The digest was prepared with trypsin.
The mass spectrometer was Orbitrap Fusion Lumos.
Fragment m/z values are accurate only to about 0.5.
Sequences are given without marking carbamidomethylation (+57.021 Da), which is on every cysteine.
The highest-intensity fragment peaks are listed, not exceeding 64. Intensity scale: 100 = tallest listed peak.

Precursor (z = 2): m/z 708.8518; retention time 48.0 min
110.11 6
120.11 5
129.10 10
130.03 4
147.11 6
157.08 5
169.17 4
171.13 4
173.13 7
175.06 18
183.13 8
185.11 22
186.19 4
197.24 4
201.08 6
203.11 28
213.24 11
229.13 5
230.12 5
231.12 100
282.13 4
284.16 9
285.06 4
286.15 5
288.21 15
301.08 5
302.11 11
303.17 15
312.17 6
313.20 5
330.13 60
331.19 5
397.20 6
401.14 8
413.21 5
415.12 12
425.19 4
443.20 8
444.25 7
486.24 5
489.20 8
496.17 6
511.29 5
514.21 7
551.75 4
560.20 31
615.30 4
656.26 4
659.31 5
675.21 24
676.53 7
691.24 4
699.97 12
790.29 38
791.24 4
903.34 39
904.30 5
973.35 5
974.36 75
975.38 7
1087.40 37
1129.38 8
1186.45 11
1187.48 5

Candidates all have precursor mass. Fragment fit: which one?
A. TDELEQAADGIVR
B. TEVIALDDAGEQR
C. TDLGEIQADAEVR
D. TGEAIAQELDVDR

Chosen: B (TEVIALDDAGEQR).

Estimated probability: 99%
Fragment annotation: 157.08 y1-H2O; 175.06 y1; 203.11 a2; 231.12 b2; 286.15 y2-NH3; 302.11 a3; 303.17 y2; 312.17 b3-H2O; 330.13 b3; 415.12 y3-NH3 or a4; 425.19 b4-H2O; 443.20 b4; 486.24 a5; 489.20 y4; 496.17 b5-H2O; 514.21 b5; 560.20 y5; 675.21 y6; 699.97 prec-H2O^2; 790.29 y7; 791.24 y7+i; 903.34 y8; 904.30 y8+i; 974.36 y9; 975.38 y9+i; 1087.40 y10; 1186.45 y11; 1187.48 y11+i